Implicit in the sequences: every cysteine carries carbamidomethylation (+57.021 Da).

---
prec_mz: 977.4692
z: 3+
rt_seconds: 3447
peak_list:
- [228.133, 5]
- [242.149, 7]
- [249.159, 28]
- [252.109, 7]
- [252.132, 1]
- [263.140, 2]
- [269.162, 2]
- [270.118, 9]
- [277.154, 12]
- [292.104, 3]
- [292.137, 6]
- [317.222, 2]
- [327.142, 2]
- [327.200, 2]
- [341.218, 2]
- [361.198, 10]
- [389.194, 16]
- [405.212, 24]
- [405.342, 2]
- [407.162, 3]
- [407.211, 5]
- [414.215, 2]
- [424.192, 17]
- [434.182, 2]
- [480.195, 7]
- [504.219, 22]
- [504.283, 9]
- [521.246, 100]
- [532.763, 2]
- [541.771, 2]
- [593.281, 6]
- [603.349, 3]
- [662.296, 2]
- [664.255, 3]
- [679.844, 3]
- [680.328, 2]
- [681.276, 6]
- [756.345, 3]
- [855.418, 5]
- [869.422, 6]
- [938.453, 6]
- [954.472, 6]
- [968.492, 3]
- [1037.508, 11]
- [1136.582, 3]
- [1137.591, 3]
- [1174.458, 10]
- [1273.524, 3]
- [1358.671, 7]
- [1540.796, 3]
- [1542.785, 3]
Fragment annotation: 228.133 -> internal QV | 242.149 -> internal IQ | 249.159 -> a2 | 252.109 -> y2-H2O | 252.132 -> internal PPG | 263.140 -> internal VY | 270.118 -> y2 | 277.154 -> b2 | 292.137 -> internal PGH | 327.142 -> y3 | 327.200 -> internal QVV | 341.218 -> internal IQV | 389.194 -> internal PPGH | 405.212 -> b3 | 407.162 -> y4-NH3 | 414.215 -> internal YLH | 424.192 -> y4 | 480.195 -> internal HNNN | 504.219 -> y5-NH3 | 504.283 -> b4 | 521.246 -> y5 | 603.349 -> b5 | 664.255 -> y6-NH3 | 679.844 -> b11^2 | 681.276 -> y6 | 1174.458 -> y11 | 1273.524 -> y12 | 1358.671 -> b11 | 1540.796 -> b13-H2O
Proposed peptide: YIQVVYLHNNNISVVGSSDFCPPGHN
Probability correct: 90%
Modified residues: only the fixed ones
Molecular formula: C130H192N36O40S
Monoisotopic mass: 2929.3817 Da
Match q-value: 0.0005
Organism: Homo sapiens
Precursor neutral mass: 2929.386 Da
Peptide ends: one end was not made by the enzyme
Order not fixed by the main ion series: Y1-I2, Y6-N11, I12-V14, G16-F20, H25-N26

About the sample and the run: Biological source: Homo sapiens. The study examines how intrinsic aging and photoaging change the proteomic composition of the human dermal extracellular matrix. Skin from six donors in two groups (likely young and aged) was sampled at the hip, the inner arm (sun-protected) and the forearm (sun-exposed). Each sample was split into sequential cellular, soluble ECM and insoluble ECM fractions, which were analysed separately. The sample: material: skin, hip. Protease used: trypsin. Spectra from LTQ Orbitrap Velos.